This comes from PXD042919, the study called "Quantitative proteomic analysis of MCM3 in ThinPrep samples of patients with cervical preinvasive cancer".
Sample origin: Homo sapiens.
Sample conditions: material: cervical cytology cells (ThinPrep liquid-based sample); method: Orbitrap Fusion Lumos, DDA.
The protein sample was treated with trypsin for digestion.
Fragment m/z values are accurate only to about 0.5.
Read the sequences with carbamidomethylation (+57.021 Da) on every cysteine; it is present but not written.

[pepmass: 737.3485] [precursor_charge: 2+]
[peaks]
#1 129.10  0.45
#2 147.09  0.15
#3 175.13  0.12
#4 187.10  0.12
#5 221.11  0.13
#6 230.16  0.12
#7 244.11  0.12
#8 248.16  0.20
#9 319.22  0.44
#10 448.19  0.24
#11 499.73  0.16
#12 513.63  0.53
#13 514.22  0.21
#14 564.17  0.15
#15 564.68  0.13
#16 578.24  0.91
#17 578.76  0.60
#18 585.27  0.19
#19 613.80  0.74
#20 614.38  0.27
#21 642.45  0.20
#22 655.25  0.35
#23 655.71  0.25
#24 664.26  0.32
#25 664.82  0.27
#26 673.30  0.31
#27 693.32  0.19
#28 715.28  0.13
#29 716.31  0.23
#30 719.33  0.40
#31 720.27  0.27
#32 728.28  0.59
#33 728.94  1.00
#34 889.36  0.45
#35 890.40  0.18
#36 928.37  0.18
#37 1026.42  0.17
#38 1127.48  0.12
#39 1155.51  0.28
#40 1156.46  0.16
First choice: RWCAVSEHEATK [99%]
Mods: only the fixed ones
Theoretical neutral mass: 1472.6830 Da
Backbone bonds with an ion: 6 of 11
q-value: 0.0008
Protein match: Serotransferrin (TF, P02787)
Location: 26-37
Species: Homo sapiens
Precursor neutral mass: 1472.682 Da
Order not fixed by the main ion series: R1-V5, S6-E7
Labelled peaks:
| m/z | ion |
|---|---|
| 578.24 | b_9++ |
| 613.80 | b_10++ |
| 728.28 | precursor-H2O++ |
| 513.63 | b_8++ |
| 889.36 | b_7 |
| 129.10 | a_1 |
| 319.22 | y_3 |
| 655.25 | b_5-H2O |
| 664.26 | b_11++ |
| 673.30 | b_5 |
| 1155.51 | b_9 |
| 448.19 | y_4 |
| 248.16 | y_2 |
| 585.27 | y_5 |
| 890.40 | b_7 M+1 |
| 1026.42 | b_8 |
| 1156.46 | b_9 M+1 |
| 147.09 | y_1 |
| 1127.48 | a_9 |
| 230.16 | y_2-H2O |